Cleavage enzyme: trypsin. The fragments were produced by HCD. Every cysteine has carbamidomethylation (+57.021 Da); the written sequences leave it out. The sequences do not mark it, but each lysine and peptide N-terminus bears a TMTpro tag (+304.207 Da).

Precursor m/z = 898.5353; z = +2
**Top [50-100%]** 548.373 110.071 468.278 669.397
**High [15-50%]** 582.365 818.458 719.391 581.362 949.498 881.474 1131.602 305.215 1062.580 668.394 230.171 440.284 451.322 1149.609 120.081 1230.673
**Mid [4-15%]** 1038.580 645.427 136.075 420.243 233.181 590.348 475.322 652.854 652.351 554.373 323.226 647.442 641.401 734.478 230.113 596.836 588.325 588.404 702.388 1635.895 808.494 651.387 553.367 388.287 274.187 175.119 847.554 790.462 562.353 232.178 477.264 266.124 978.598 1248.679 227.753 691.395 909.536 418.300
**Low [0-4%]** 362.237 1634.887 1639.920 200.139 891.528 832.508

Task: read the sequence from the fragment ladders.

Taking the precursor at m/z 898.5353 with its charge of 2+, we get a neutral mass of 1795.056 Da.

The y series goes from the C-terminus, and its starting value is water plus a proton (19.018):
y1 451.322: +432.304 = K(+304.21)
y2 548.373: +97.051 = P
y3 647.442: +99.069 = V
y4 734.478: +87.036 = S
y5 847.554: +113.076 = L/I
y6 978.598: +131.044 = M
Delta (MH+ - last y): 817.47 = a stretch that the mass alone does not identify

b series from the N-terminal end, starting value H+ (1.007):
b1 420.243: +419.236 = D with the terminal +304.21
b2 477.264: +57.021 = G
b3 590.348: +113.084 = L/I
b4 719.391: +129.043 = E
b5 818.458: +99.067 = V
b6 949.498: +131.040 = M
b7 1062.580: +113.082 = L/I
b8 1149.609: +87.029 = S
b9 1248.679: +99.070 = V
Whole peptide (MH+, less water) minus the last b ion: 529.37 = possibly K(+304.21) + P (order not shown)

The spectrum is assigned to DGLEVMLSVPK, calculated mass 1795.041 Da. Note that the steps do not separate L from I.

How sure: fairly confident, 90%
Peak labels: 305.215 is tag ion, 420.243 is b1, 451.322 is y1, 477.264 is b2, 548.373 is y2, 562.353 is a3, 590.348 is b3, 647.442 is y3, 691.395 is a4, 719.391 is b4, 734.478 is y4, 790.462 is a5, 818.458 is b5, 847.554 is y5, 949.498 is b6, 978.598 is y6, 1062.580 is b7, 1131.602 is b8-H2O, 1149.609 is b8, 1230.673 is b9-H2O, 1248.679 is b9